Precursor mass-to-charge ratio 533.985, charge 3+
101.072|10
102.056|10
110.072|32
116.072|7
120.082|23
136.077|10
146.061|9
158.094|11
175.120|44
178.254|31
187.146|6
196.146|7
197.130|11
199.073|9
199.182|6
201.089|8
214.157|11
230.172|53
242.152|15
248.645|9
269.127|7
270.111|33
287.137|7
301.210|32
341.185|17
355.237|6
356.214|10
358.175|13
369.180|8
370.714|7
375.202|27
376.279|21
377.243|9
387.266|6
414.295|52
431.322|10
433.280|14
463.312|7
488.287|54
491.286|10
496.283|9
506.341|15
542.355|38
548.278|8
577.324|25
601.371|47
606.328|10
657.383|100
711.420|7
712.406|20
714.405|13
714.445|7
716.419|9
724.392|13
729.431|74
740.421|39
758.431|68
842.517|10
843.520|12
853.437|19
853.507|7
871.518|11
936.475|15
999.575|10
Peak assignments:
b4 657.383
y6 729.431
b5 758.431
y4 488.287
tag ion 230.172
b2 414.295
y5 601.371
y1 175.120
b5-H2O 740.421
b3 542.355
b1 301.210
y3 375.202
y6-NH3 712.406
LQ internal 242.152
y3-NH3 358.175
a6 843.520
LQ-CO internal 214.157
b6 871.518
y1-NH3 158.094
immonium E 102.056
b7 999.575
y6-H2O²⁺ 356.214
immonium Q 101.072
y7 842.517
AE internal 201.089
y2-NH3 287.137
y6-H2O 711.420
b6-H2O 853.507
IQI internal 355.237
Ranking:
#1 (tmt)-ALQDTIQIIAER, probability 99%
Matched intensity: 64%; Bond coverage: 10 of 11; Protein's organism: Desulfitobacterium hafniense; Precursor neutral mass: 1598.933 Da

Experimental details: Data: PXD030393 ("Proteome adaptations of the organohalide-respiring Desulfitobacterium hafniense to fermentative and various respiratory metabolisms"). In terms of species, the sample is from Desulfitobacterium hafniense DCB-2. Sample details: strain: DCB-2; material: cells; extract: OFF-Gel peptide fraction; fraction: 02. Digestion: trypsin. Spectra from Orbitrap Fusion Lumos, fragmentation method HCD.